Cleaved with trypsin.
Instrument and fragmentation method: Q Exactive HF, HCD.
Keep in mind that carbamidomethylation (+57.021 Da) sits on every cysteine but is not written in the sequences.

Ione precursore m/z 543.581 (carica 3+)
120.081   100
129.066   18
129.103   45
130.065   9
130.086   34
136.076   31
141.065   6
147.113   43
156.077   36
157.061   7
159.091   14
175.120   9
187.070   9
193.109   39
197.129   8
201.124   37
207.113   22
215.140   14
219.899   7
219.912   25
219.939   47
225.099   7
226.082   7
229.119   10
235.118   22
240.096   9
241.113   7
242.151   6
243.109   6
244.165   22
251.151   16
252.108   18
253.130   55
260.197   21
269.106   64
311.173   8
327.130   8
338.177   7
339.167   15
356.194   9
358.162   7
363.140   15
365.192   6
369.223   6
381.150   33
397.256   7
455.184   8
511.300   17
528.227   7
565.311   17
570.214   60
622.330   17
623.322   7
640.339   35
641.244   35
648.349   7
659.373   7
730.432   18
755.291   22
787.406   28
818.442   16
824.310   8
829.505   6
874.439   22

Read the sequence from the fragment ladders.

Precursor m/z 543.581, charge 3+, neutral mass 1627.721 Da.

The y-ion series, read from the C-terminus, with a start of 19.018 (water plus a proton):
y1 147.113: +128.095 = K
y2 260.197: +113.084 = L/I
y3 397.256: +137.059 = H
y4 511.300: +114.044 = N
y5 640.339: +129.039 = E
y6 787.406: +147.067 = F
y7 874.439: +87.033 = S
Last y -> MH+ (whole peptide): 754.29 = a stretch that the mass alone does not identify

b ladder (N-terminus first), start = proton (1.007):
b2 269.106: +268.099 = a gap that fits H + M (order open)
b3 455.184: +186.078 = W
b4 570.214: +115.030 = D
b5 641.244: +71.030 = A
b6 755.291: +114.047 = N

From these steps alone: (268.099 Da)WDANSFENHLK. Read L as L or I.

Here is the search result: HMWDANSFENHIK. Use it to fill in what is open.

The gap of 268.099 is HM, calculated 268.099.
The peptide's calculated mass is 1627.720 Da.

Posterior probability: 99%
Marked peaks: y1 (147.113); y2 (260.197); y3 (397.256); y4 (511.300); y5 (640.339); y6 (787.406); y7 (874.439); b2 (269.106); b3 (455.184); b4 (570.214); b5 (641.244); b6 (755.291); y1-H2O (129.103); y1-NH3 (130.086); y5-H2O (622.330); y5-NH3 (623.322); b7-H2O (824.310); a2 (241.113); internal DA (187.070); internal HI (251.151); internal NH (252.108); internal ENH-H2O (363.140); internal NHI (365.192); internal ENH (381.150); imm. F (120.081); imm. W (159.091)